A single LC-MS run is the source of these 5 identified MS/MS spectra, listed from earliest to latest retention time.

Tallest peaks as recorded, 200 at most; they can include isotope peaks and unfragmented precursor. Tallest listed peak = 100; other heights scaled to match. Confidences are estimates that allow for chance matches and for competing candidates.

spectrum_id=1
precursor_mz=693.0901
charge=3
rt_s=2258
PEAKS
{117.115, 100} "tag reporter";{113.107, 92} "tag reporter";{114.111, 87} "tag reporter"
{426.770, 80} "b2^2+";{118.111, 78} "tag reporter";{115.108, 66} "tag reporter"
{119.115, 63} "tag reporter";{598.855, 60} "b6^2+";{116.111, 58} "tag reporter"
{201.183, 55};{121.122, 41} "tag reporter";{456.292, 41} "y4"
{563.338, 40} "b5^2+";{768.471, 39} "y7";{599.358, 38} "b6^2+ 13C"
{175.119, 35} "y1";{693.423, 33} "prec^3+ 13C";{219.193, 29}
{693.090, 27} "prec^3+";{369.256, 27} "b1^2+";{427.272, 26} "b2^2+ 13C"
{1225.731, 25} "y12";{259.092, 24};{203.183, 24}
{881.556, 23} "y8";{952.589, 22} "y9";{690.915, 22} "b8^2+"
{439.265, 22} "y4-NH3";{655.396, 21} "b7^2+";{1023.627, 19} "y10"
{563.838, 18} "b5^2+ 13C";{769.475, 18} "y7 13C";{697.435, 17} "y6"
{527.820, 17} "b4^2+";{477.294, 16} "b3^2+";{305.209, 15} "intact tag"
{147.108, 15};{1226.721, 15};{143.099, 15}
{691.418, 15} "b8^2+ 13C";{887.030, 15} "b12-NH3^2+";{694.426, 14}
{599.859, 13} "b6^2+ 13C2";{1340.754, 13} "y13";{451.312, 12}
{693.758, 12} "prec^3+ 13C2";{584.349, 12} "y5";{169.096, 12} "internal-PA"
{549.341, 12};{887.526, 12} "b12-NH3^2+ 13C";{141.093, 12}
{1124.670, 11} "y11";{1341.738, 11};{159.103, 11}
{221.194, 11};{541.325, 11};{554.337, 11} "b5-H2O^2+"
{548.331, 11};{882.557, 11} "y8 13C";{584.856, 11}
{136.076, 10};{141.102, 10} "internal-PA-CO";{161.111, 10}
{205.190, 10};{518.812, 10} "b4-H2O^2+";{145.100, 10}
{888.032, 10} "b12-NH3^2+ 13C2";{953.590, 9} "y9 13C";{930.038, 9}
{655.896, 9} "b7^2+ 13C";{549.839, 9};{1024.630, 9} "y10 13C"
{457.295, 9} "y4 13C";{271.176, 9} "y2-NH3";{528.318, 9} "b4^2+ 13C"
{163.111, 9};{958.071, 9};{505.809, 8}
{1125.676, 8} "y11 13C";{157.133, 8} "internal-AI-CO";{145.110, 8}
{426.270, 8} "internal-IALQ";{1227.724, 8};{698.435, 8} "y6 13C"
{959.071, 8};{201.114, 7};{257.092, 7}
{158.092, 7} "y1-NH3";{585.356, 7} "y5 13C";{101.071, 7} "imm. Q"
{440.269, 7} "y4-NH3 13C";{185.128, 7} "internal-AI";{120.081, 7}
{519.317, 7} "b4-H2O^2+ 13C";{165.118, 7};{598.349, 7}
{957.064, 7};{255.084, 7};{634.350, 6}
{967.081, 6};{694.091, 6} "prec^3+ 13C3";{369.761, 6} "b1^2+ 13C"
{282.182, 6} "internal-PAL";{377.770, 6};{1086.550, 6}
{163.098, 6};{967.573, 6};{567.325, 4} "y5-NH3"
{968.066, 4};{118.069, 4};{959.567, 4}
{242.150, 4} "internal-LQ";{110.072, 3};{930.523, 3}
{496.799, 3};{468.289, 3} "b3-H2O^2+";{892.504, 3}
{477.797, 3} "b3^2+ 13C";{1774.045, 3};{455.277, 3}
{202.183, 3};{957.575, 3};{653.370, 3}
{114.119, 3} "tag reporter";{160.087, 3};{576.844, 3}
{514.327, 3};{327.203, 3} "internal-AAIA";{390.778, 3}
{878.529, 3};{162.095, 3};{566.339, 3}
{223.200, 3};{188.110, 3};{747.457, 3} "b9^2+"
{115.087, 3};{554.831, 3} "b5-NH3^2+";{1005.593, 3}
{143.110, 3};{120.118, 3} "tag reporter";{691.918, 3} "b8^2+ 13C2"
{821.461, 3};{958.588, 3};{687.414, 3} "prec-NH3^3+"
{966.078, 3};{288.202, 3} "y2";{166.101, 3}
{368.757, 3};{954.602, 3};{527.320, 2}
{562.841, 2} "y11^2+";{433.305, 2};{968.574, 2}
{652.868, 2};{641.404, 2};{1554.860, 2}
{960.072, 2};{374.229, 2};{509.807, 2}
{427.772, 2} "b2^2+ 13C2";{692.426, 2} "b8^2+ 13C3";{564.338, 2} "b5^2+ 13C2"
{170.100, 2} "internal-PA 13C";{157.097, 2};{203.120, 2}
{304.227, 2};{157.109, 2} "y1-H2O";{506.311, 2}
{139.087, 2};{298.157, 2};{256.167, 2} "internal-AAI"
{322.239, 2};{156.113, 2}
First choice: [+304.2054]-K[+304.2054]DTTAAIALQPALR, probability 99%

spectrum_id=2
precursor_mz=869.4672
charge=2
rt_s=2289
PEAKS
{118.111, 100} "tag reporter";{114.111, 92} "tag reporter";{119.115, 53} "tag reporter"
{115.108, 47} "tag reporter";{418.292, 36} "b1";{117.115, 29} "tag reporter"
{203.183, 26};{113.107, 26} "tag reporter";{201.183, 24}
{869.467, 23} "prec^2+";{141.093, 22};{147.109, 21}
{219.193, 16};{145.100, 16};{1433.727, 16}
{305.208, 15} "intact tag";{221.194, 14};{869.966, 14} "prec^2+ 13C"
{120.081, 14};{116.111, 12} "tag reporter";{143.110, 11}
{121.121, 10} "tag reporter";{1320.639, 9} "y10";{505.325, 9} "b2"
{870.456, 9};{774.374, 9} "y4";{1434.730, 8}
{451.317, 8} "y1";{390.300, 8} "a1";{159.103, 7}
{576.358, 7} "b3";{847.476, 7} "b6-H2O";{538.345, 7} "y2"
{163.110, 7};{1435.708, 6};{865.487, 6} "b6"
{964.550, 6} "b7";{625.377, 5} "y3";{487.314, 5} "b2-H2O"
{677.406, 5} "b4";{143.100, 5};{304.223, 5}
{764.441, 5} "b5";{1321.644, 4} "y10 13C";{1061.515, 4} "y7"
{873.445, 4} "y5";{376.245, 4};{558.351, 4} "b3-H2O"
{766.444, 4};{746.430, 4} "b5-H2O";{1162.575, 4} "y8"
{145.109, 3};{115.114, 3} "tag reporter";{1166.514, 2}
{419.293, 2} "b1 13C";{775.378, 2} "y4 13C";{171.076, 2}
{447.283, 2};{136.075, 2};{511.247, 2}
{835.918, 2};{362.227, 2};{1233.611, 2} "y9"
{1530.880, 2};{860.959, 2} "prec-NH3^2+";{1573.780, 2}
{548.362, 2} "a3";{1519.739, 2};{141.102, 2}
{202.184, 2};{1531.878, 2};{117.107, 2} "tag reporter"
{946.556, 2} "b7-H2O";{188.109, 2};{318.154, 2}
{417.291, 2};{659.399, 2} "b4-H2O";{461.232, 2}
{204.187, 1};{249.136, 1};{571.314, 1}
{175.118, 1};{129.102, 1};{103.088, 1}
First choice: [+304.2054]-ISATSTVC[+45.9877]SSK[+304.2054], probability 99%

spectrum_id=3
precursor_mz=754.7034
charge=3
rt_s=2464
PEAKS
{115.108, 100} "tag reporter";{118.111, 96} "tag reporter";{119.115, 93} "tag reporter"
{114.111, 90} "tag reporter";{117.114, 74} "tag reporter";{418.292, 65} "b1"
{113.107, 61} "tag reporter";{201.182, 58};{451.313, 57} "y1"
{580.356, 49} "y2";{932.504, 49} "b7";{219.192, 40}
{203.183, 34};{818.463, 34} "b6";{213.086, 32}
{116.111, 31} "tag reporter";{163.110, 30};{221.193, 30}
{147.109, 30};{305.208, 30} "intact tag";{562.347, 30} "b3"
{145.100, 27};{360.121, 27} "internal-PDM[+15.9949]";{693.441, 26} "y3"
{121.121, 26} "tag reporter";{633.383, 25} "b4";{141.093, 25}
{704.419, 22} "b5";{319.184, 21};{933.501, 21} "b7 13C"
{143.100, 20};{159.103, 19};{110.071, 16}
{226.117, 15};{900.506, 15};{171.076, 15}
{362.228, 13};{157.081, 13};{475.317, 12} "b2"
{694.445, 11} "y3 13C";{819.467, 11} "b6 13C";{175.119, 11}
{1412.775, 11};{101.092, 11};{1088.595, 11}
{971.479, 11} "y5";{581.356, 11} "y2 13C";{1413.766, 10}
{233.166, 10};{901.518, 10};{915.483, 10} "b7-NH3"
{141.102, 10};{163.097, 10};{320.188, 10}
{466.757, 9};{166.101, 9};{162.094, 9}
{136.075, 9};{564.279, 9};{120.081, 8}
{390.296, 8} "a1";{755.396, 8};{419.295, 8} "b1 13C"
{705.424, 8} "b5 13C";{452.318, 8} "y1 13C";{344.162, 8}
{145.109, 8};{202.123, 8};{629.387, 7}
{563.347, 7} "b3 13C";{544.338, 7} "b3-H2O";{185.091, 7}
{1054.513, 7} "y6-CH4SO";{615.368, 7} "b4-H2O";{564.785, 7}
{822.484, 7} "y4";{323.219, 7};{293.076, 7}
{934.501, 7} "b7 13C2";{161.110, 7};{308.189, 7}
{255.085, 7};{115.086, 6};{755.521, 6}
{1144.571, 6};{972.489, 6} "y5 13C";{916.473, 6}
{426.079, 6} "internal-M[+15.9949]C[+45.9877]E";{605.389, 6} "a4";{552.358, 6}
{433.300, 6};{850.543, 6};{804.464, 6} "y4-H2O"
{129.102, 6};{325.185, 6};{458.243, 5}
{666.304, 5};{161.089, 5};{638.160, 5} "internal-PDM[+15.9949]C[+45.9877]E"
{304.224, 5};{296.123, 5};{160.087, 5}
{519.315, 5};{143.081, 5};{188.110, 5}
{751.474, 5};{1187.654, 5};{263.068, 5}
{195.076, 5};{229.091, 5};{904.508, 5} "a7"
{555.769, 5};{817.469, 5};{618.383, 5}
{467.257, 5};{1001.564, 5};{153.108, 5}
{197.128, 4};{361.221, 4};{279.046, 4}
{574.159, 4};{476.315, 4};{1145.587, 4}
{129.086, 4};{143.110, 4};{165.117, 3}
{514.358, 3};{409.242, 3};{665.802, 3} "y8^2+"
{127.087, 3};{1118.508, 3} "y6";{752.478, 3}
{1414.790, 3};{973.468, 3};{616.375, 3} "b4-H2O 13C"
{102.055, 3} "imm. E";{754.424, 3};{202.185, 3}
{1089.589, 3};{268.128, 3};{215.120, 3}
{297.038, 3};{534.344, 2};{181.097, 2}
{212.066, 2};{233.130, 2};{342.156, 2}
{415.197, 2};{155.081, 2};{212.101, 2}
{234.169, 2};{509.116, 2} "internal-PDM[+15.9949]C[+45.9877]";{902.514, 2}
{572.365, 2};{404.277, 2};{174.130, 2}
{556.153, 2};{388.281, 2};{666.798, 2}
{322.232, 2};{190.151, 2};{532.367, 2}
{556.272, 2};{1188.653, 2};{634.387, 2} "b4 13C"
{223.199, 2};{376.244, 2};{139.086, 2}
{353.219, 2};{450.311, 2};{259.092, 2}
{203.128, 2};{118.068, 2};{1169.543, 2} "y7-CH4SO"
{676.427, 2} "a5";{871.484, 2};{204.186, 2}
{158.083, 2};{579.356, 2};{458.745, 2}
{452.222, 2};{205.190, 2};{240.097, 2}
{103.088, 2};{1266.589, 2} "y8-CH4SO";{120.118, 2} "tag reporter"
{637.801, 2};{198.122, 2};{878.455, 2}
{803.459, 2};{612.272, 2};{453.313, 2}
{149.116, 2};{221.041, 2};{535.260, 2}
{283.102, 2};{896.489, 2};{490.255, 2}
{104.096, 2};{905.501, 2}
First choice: [+304.2054]-IGSAANNPDM[+15.9949]C[+45.9877]EIEK[+304.2054], probability 99%

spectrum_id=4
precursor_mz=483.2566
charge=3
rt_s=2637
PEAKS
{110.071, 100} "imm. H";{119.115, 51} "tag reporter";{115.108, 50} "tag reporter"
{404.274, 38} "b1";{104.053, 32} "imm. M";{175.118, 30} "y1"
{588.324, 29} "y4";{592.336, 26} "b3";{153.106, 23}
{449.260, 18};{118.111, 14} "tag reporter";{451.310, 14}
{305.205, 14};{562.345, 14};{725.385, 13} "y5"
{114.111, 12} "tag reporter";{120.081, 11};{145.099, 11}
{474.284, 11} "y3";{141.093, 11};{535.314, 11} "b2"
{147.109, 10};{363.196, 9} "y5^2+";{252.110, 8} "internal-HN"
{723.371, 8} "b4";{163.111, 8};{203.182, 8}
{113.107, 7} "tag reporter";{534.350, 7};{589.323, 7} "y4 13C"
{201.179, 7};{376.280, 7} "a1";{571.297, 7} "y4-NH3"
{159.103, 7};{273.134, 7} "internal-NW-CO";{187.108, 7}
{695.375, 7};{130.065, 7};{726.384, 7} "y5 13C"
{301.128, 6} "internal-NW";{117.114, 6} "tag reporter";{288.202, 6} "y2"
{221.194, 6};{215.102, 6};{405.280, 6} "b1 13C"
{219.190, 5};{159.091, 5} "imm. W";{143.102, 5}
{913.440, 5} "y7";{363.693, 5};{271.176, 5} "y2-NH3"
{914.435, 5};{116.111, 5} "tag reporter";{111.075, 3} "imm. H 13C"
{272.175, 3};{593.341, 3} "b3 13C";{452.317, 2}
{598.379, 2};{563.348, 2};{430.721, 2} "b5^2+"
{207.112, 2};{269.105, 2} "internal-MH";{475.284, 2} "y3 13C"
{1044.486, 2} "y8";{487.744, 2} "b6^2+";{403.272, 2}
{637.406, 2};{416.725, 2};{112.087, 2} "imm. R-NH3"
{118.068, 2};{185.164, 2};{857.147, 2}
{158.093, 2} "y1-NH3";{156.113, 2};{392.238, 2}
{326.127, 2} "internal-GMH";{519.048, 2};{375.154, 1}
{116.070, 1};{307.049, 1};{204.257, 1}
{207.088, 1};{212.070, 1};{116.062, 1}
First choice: [+304.2054]-VMGMHNWIR, probability 99%
Organism: Trichinella pseudospiralis

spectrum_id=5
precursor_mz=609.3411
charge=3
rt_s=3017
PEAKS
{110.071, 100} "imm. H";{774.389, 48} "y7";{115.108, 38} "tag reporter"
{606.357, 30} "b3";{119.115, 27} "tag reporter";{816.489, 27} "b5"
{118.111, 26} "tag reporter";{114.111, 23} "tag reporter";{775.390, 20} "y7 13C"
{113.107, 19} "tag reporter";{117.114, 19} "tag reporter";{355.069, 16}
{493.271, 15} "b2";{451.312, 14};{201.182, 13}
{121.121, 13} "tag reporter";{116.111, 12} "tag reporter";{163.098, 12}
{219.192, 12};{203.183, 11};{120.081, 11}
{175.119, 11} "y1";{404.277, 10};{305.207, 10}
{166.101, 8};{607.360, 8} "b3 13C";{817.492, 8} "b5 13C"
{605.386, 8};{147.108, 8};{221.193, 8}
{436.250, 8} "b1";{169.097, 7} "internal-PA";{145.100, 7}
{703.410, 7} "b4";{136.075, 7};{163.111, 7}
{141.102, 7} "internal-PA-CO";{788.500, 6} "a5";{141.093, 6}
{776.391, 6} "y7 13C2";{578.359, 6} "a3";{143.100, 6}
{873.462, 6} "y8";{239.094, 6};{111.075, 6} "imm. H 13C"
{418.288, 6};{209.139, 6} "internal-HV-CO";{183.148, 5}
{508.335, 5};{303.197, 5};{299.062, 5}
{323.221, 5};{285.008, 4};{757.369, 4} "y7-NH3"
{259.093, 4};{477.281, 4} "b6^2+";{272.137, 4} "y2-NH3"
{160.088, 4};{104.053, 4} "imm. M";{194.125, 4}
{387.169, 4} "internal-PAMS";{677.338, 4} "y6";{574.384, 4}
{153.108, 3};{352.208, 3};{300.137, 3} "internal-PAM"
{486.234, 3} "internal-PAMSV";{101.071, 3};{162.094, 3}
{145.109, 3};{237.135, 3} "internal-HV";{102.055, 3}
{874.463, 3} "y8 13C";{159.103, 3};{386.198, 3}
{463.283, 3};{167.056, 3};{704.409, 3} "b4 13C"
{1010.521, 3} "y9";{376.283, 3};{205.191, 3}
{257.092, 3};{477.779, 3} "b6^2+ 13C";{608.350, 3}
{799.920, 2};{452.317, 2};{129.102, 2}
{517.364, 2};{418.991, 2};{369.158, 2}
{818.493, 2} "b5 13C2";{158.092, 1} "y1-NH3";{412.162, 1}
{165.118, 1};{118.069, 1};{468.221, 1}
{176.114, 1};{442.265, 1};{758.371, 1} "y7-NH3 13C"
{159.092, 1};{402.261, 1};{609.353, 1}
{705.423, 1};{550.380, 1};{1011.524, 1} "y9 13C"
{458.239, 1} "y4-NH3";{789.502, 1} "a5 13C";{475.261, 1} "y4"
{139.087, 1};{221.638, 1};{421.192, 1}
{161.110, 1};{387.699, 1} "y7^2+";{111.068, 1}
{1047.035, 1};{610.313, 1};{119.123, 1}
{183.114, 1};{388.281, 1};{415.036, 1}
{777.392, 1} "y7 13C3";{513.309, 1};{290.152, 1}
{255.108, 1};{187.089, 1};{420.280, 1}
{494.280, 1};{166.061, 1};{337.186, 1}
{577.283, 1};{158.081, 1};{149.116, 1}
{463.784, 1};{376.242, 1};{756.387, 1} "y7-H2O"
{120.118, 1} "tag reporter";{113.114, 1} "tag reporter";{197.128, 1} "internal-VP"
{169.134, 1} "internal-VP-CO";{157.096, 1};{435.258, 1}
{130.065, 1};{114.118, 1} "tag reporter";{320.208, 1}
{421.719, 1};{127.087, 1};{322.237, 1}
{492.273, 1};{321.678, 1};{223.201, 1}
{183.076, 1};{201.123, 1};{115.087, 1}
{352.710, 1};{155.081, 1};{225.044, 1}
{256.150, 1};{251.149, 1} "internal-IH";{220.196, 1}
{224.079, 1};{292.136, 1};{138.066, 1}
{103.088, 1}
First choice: [+304.2054]-MGLPIHVPAMSVNR, probability 99%
Organism: Trichinella pseudospiralis

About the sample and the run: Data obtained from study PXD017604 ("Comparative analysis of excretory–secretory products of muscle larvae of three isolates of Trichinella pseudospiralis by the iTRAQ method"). In terms of species, the sample is from Trichinella pseudospiralis. Experimental condition: material: excretory-secretory products of muscle larvae; time: muscle larva stage; isolates mixed: USA, Australia, Russia (2 channels each). Enzyme: trypsin. Instrument of acquisition: Q Exactive.